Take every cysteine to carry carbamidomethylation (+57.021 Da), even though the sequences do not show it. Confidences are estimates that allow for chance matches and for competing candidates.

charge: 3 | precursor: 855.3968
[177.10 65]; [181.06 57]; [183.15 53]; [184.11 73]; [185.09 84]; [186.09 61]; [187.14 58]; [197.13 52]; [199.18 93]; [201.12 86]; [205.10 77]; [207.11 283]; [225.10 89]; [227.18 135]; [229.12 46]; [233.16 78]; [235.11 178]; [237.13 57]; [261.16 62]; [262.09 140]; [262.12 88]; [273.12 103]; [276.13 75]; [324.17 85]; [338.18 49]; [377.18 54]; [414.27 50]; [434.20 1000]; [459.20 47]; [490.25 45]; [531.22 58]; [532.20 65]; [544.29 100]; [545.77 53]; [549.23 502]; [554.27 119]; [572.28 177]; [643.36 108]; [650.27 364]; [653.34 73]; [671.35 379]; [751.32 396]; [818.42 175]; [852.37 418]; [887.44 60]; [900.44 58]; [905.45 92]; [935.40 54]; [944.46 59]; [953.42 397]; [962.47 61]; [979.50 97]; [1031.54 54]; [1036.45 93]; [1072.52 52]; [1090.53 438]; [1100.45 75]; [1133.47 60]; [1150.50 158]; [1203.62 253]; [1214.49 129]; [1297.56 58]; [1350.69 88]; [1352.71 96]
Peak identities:
186.09  int GQ
201.12  int LS
207.11  a2
225.10  int SH
233.16  int FL-CO
235.11  b2
237.13  int HV
261.16  int FL
262.09  int NM[Oxidation]
262.12  int FN
273.12  y2-NH3
324.17  int SHV
338.18  int LSH
377.18  y3
434.20  y4
531.22  y5-H2O
532.20  y5-NH3
544.29  a5
545.77  b10^2
549.23  y5
554.27  b5-H2O
572.28  b5
643.36  a6
650.27  y6
653.34  b6-H2O
671.35  b6
751.32  y7
818.42  b7
852.37  y8
887.44  b8-H2O
905.45  b8
935.40  y9-H2O
944.46  b9-H2O
953.42  y9
962.47  b9
1036.45  y10-CH4SO
1072.52  b10-H2O
1090.53  b10
1100.45  y10
1150.50  y11-CH4SO
1203.62  b11
1214.49  y11
1297.56  y12-CH4SO
1350.69  b12
Sequence: SFLSHVFSGQLFNM[Oxidation]TTTTN[Deamidated]GSDR, probability 0.99
Elemental formula: C110H166N30O39S
Precursor mass error: +1.4 ppm
Intensity explained: 84%
Bonds covered: 17 of 22
Precursor neutral mass: 2563.169 Da

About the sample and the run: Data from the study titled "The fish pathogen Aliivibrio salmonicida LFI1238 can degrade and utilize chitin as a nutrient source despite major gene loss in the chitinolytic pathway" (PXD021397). Material from Aliivibrio salmonicida LFI1238 was analysed. Sample details: strain: LFI1238; medium: minimal medium with 1% beta-chitin as sole carbon source; time: mid-exponential phase. enzyme=trypsin. These are HCD spectra acquired on Q Exactive.